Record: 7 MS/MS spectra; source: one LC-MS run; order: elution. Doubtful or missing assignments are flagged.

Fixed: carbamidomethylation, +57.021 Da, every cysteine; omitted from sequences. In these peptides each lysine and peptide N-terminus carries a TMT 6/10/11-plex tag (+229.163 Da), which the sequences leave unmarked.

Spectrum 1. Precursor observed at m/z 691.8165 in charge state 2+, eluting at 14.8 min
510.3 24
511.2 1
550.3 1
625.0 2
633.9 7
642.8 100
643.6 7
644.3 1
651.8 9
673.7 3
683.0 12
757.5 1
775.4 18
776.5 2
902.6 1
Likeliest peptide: PNS[Phospho]PQSSGSGR (prob. 0.60) or something else (prob. 0.40)
Explained peaks: 510.3 b3-98; 511.2 b3-98 iso1; 642.8 precursor-98^2+; 683.0 precursor-18^2+; 775.4 y8; 776.5 y8 iso1

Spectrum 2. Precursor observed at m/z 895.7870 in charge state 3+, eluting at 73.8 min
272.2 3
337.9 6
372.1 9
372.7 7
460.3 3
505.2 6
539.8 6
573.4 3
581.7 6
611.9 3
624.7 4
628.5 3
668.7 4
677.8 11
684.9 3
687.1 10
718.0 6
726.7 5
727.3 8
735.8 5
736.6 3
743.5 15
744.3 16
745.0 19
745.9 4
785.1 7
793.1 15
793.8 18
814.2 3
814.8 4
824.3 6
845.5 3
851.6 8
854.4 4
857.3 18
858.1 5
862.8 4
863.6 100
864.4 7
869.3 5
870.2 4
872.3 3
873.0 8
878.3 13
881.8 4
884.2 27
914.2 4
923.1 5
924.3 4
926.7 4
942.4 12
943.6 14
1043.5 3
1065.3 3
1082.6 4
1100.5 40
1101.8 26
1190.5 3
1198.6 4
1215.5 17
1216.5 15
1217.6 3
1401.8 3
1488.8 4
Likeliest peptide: SKSPAST[Phospho]SSVN[Deamidated]GTPGSQLSTPR (prob. 0.85) or something else (prob. 0.15)
Formula: C103[13C]8H188N29[15N]2O43P; Backbone bonds with an ion: 11 of 21
Explained peaks: 272.2 y2; 337.9 b2^2+; 460.3 y4; 573.4 y5; 687.1 b10-98^2+; 743.5 b3-18; 744.3 b11-98^2+ or b3-17; 745.0 y15^2+; 793.8 b11^2+; 845.5 y8; 863.6 precursor-98^3+; 942.4 y9; 1043.5 y10; 1100.5 y11; 1215.5 y12; 1216.5 y12 iso1; 1401.8 y14; 1488.8 y15

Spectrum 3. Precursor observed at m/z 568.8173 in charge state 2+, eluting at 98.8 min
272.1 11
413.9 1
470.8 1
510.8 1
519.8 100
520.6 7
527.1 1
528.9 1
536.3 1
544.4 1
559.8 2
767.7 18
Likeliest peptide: unknown

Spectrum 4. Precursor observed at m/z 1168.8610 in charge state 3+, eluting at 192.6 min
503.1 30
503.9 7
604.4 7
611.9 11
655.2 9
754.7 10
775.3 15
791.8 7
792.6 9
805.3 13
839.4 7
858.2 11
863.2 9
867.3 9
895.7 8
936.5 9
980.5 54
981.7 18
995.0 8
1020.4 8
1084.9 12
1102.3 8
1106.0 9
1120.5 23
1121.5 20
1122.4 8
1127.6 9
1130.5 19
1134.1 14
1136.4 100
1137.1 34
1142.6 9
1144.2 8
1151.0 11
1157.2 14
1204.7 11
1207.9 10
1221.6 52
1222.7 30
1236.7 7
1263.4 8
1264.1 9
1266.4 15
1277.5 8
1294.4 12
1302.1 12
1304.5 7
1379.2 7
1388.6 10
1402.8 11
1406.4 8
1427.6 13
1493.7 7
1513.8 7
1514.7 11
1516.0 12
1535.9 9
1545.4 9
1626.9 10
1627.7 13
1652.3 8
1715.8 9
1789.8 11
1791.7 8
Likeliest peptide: SGSEYNLPAFMSLYS[Phospho]PTETPSGSSTTPSSGR (prob. 0.80) or SGSEYNLPAFMSLYSPT[Phospho]ETPSGSSTTPSSGR (prob. 0.05) or something else (prob. 0.15)
Explained peaks under the best match: 503.1 y5; 604.4 y6; 775.3 y8-17 or y16^2+; 792.6 y8; 839.4 a6; 858.2 y17^2+; 867.3 b6; 895.7 b14^2+; 936.5 y10; 980.5 b7; 981.7 b7 iso1; 1102.3 y12-18; 1120.5 y12; 1121.5 y12 iso1; 1136.4 precursor-98^3+; 1142.6 b18^2+; 1144.2 b19-98^2+; 1221.6 y13; 1222.7 y13 iso1; 1263.4 y24^2+; 1304.5 b22-18^2+; 1513.8 b12; 1626.9 b13; 1715.8 y17; 1789.8 b14

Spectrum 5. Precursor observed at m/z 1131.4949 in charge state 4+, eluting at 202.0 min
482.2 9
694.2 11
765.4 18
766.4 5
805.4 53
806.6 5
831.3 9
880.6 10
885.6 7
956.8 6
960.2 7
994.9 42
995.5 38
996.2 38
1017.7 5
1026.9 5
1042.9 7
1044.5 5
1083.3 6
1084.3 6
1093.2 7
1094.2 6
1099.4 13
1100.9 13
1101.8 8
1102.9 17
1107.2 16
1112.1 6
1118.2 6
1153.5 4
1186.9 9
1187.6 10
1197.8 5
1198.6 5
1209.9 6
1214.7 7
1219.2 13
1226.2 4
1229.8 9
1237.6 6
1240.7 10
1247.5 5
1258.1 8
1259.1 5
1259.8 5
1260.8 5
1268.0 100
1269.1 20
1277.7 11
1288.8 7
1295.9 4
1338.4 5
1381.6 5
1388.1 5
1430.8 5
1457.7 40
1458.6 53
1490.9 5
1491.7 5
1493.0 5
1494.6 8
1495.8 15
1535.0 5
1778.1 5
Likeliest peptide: ATGWWS[Phospho]SDDNLDSDSGFLGGRPPGEPGGPFCLDAPDGSYR isolated at M+1 (prob. 0.30) or ATGWWSS[Phospho]DDNLDSDSGFLGGRPPGEPGGPFCLDAPDGSYR isolated at M+1 (prob. 0.30) or ATGWWSSDDNLDS[Phospho]DSGFLGGRPPGEPGGPFCLDAPDGSYR isolated at M+1 (prob. 0.15) or ATGWWSSDDNLDSDS[Phospho]GFLGGRPPGEPGGPFCLDAPDGSYR isolated at M+1 (prob. 0.10) or something else (prob. 0.15)
Explained peaks under the best match: 482.2 y4; 694.2 y6; 765.4 y7; 766.4 y7 iso1; 831.3 b5; 880.6 y8; 994.9 y19^2+; 1107.2 precursor-98^4+; 1153.5 y10; 1186.9 y23^2+; 1268.0 b21^2+; 1288.8 y25^2+; 1457.7 b25^2+; 1490.9 y29^2+; 1494.6 y14-17

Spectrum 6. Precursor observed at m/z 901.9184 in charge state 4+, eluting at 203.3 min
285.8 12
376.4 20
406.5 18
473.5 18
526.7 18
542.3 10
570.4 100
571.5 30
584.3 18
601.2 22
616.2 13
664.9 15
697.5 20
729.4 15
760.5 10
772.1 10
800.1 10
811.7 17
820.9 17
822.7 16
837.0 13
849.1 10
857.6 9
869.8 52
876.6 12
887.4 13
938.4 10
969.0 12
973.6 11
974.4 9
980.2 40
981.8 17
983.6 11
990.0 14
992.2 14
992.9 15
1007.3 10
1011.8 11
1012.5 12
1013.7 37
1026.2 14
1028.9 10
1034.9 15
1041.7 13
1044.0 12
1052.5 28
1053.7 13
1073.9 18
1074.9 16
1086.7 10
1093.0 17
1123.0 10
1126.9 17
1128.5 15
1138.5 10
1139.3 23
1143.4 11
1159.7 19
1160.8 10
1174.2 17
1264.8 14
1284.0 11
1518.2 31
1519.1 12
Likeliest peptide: SAPVLNQIFEEGES[Phospho]DDEFDMDENLPPK isolated at M+1 (prob. 0.90)
Formula: C148[13C]8H238N33[15N]2O58PS; Backbone bonds with an ion: 11 of 26
Explained peaks: 285.8 y3^2+; 376.4 y1; 473.5 y2; 570.4 y3; 571.5 y3 iso1; 584.3 b4; 697.5 b5; 811.7 b6; 822.7 b13^2+; 1041.7 y7; 1052.5 b8; 1053.7 b8 iso1; 1073.9 y16^2+; 1138.5 y17^2+

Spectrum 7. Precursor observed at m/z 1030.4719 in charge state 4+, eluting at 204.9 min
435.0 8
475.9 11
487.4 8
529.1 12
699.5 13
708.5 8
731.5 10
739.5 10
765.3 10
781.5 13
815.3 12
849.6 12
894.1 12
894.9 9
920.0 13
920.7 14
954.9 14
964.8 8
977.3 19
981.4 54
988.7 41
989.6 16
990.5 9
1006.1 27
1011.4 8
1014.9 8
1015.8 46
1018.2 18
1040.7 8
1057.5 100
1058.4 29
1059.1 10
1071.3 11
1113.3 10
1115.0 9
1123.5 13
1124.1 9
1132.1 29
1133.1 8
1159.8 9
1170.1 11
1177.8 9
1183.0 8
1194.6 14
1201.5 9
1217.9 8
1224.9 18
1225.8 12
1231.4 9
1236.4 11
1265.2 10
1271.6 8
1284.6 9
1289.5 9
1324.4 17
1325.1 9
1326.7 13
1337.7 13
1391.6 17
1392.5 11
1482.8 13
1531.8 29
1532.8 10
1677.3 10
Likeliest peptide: ESGLDYYPPSQYLLPVLEQDGAENTQDS[Phospho]PDGPASR isolated at M+1 (prob. 0.80) or something else (prob. 0.20)
Explained peaks: 487.4 y5; 699.5 y7; 731.5 b5; 981.4 y9; 1006.1 precursor-98^4+; 1011.4 y10-98; 1057.5 b7; 1058.4 b7 iso1; 1132.1 y21^2+; 1324.4 y12 or b22-18^2+; 1326.7 y24^2+; 1482.8 y27^2+

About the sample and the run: Sampled organism(s): Mus musculus. Recorded for this sample: material: striatum; treatment: L-DOPA; extract: phosphopeptide enrichment (Fe-NTA). The sample was digested using trypsin. Peptides were fragmented with CID and the spectra were recorded on Orbitrap Fusion. MS2 resolution: low (0.5 m/z tolerance).